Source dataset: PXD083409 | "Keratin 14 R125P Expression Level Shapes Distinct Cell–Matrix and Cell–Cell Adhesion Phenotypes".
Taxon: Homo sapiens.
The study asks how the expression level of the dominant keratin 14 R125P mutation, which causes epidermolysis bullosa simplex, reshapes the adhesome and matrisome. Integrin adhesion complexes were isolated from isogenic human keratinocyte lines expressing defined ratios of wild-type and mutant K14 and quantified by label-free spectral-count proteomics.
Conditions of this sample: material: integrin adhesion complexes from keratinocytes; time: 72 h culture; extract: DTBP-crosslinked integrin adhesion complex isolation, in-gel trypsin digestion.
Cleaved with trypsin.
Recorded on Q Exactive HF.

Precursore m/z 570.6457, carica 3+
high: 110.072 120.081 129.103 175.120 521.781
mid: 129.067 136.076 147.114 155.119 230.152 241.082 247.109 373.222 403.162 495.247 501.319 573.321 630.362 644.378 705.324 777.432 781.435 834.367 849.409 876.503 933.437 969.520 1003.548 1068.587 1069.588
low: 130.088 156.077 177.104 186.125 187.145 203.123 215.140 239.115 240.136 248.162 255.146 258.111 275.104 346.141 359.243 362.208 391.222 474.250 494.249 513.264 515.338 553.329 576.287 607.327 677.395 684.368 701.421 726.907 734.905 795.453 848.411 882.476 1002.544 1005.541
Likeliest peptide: QTISEKEVELQHIR (0.90)
Mods: none
Formula: C73H124N22O25
Intensity explained: 19%
Protein match: Golgin subfamily B member 1 (GOLGB1, Q14789)
Position in protein: 1064-1077
Organism: Homo sapiens
Neutral mass: 1708.915 Da
Residues the ladder does not order: Q1-I3, S4-V8, E9-L10, Q11-I13
Peak labels: 175.120 = y1; 553.329 = y4; 795.453 = y6; 684.368 = y11^2; 777.432 = y6-H2O; 876.503 = y7-H2O; 1005.541 = y8-H2O; 110.072 = imm H